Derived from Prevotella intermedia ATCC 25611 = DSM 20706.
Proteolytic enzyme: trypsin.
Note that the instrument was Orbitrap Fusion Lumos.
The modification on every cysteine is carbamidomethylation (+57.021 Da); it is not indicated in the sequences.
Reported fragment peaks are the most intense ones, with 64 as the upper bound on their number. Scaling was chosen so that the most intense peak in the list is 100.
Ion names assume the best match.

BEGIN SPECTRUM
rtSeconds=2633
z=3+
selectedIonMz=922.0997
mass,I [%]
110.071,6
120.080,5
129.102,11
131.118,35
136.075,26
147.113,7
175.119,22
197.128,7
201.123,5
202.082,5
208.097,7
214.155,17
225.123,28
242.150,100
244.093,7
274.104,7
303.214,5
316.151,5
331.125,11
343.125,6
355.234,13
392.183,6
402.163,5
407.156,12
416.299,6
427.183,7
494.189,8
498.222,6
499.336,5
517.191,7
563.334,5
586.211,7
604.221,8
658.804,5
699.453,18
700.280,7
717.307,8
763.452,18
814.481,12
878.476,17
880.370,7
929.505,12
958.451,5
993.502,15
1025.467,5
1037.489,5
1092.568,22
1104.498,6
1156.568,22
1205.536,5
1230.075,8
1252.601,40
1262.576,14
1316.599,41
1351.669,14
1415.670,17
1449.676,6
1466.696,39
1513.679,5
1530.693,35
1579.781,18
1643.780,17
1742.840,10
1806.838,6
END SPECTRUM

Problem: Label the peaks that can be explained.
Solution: y1 175.12 | y2 303.21 | y3 416.30 | y4 563.33 | y6 763.45 | y7 878.48 | y8 993.50 | y9 1156.57 | y10 1316.60 | y10 2+ 658.80 | y11 1415.67 | y12 1530.69 | y13 1643.78 | y14 1806.84 | y16 2+ 1025.47 | y18 2+ 1104.50 | y20 2+ 1205.54 | b2 242.15 | b3 355.23 | b9 958.45 | y4-CH4SO 499.34 | y6-CH4SO 699.45 | y7-CH4SO 814.48 | y8-CH4SO 929.51 | y9-CH4SO 1092.57 | y10-CH4SO 1252.60 | y11-CH4SO 1351.67 | y12-CH4SO 1466.70 | y12-NH3 1513.68 | y13-CH4SO 1579.78 | y14-CH4SO 1742.84 | b2-NH3 225.12 | a2 214.16 | internal LS 201.12 | internal SN 202.08 | internal NE 244.09 | internal SDA 274.10 | internal LSD 316.15 | internal SNE 331.13 | internal YID 392.18 | internal ASNE 402.16 | internal NEY 407.16 | internal SNEY 494.19 | imm(Y) 136.08

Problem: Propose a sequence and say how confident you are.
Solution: IQLSDASNEYIDVCYDDSLM(ox)LKR 99%